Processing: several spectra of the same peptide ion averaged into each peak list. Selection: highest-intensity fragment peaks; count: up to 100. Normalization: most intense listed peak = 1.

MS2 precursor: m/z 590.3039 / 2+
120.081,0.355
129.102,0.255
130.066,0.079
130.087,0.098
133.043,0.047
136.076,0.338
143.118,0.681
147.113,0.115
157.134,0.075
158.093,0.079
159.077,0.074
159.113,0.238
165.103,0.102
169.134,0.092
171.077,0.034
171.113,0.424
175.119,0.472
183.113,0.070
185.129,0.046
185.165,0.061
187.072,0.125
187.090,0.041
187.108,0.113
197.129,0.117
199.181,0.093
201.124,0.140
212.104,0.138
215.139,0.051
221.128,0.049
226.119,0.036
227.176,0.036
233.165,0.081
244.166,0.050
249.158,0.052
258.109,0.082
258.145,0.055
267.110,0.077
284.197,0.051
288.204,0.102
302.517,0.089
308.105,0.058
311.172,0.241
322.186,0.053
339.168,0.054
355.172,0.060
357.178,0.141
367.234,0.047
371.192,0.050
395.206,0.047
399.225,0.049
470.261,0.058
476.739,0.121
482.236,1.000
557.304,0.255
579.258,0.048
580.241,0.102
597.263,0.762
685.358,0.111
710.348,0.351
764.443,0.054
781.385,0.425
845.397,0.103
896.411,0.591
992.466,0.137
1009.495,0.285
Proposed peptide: AVIDAIN(+0.98)SGYR (near certain, 99%)
Theoretical neutral mass: 1178.5932 Da | Bonds covered: 8 of 10
Peak assignments:
| m/z | ion |
|---|---|
| 136.076 | imm. Y |
| 143.118 | a2 |
| 157.134 | internal AI-CO |
| 158.093 | y1-NH3 |
| 159.077 | internal DA-CO |
| 171.113 | b2 |
| 175.119 | y1 |
| 185.129 | internal AI |
| 187.072 | internal DA |
| 284.197 | b3 |
| 395.206 | y3 |
| 399.225 | b4 |
| 470.261 | b5 |
| 482.236 | y4 |
| 579.258 | y5-H2O |
| 580.241 | y5-NH3 |
| 597.263 | y5 |
| 710.348 | y6 |
| 781.385 | y7 |
| 896.411 | y8 |
| 992.466 | y9-NH3 |
| 1009.495 | y9 |

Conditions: Species of origin: Escherichia coli. Fragmentation mode: HCD.